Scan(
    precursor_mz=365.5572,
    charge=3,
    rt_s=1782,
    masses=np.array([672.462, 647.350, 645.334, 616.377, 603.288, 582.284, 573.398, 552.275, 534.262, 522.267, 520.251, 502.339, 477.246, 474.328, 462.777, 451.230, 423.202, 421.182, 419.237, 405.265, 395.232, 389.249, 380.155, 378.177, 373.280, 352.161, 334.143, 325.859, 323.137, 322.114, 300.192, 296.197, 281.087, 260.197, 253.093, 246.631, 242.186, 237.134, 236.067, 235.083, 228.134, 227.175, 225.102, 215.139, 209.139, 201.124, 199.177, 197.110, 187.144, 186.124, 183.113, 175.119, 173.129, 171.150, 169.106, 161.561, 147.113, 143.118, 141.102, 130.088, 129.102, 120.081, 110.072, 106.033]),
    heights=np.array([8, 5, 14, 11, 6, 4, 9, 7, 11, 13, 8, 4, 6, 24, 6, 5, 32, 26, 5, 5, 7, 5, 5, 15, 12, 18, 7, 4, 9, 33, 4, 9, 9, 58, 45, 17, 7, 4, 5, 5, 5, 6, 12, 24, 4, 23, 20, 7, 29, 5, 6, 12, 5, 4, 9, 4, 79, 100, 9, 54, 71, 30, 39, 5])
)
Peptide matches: {"(cam)-LDHVVTIIK": "85%"}
Mods: carbamidomethylation on the N-terminus
Elemental formula: C50H87N13O14
Error: +0.2 ppm
Share of listed intensity explained: 66%
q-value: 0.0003
Protein match: Protein arginine N-methyltransferase 1 (PRMT1, Q99873)
Position in protein: 135-143
Stretches of unproven order: none
Interpreted peaks: y1 at 147.113; y2 at 260.197; y3 at 373.280; y3++ at 187.144; y4 at 474.328; y5 at 573.398; y6 at 672.462; y7++ at 405.265; y8++ at 462.777; b3 at 423.202; b4 at 522.267; y1-H2O at 129.102; y1-NH3 at 130.088; y2-H2O at 242.186; a1 at 143.118; internal VT-CO at 173.129; internal VT-H2O at 183.113; internal VT at 201.124; internal HV-CO at 209.139; internal TI at 215.139; internal II at 227.175; internal HV at 237.134; internal DH at 253.093; internal VVT at 300.192; internal DHV at 352.161; internal DHVV at 451.230; H immonium at 110.072

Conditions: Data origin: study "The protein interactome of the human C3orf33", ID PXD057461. The sample was taken from Homo sapiens. RIPA/IP buffer lysis, anti-Flag M2 magnetic bead pull-down, 3xFlag peptide elution, reduction, alkylation, trypsin digestion, C18 desalting; LC-MS/MS on Q Exactive. The sample: strain: U2OS; material: cells; genotype: stable expression of 3xFlag-tagged C3orf33; treatment: anti-Flag affinity purification; medium: DMEM high glucose with 10% FBS; extract: anti-Flag bead eluate (3xFlag peptide competition). Digestion was done with trypsin. The instrument used was Q Exactive.